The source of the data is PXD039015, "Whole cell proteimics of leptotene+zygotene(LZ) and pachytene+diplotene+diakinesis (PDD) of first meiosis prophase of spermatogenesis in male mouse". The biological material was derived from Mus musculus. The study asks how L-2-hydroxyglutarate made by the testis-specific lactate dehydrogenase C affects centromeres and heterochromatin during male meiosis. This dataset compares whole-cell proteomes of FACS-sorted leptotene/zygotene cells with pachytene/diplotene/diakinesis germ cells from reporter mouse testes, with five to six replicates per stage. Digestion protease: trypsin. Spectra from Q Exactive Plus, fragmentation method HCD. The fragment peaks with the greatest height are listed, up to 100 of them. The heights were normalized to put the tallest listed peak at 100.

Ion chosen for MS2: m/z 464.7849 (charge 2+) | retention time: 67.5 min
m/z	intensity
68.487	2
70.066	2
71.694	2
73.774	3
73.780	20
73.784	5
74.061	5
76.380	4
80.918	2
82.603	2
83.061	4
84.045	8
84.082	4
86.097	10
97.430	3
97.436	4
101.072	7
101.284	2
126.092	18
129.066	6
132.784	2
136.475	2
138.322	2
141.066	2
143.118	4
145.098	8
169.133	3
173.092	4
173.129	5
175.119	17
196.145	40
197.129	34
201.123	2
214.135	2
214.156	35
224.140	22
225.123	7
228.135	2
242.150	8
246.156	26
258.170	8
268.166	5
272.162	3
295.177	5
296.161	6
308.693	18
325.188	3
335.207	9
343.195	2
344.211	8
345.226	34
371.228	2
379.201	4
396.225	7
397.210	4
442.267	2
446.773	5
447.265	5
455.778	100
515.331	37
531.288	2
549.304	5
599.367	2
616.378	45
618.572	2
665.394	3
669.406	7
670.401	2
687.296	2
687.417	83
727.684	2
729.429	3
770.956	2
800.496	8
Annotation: precursor-H2O++ 455.778; y6 687.417; y5 616.378; a2 214.156; y2 246.156; b2-H2O 224.140; y5++ 308.693; y1 175.119; imm(L/I) 86.097; y6-H2O++ 335.207; imm(E-H2O) 84.045; y6++ 344.211; b2 242.150; y7 800.496; b2-NH3 225.123; y6-H2O 669.406; a1 101.072; b3-NH3 296.161; b3-H2O 295.177; imm(K-NH3) 84.082; b6-H2O 665.394; int(ALEK) 442.267; int(LEK) 371.228
Interpretation: QIALEKAR (0.98)
Chemical formula: C40H73N13O12 | Monoisotopic mass: 927.5502 Da | Error: +5.5 ppm | Cleavages seen: 5 of 7 | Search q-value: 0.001 | From protein: Guanylate-binding protein 5 (Gbp5, Q8CFB4) | Protein positions: 529-536 | Organism: Mus musculus | Precursor neutral mass: 927.555 Da | Residues whose order the peaks leave open: L4-K6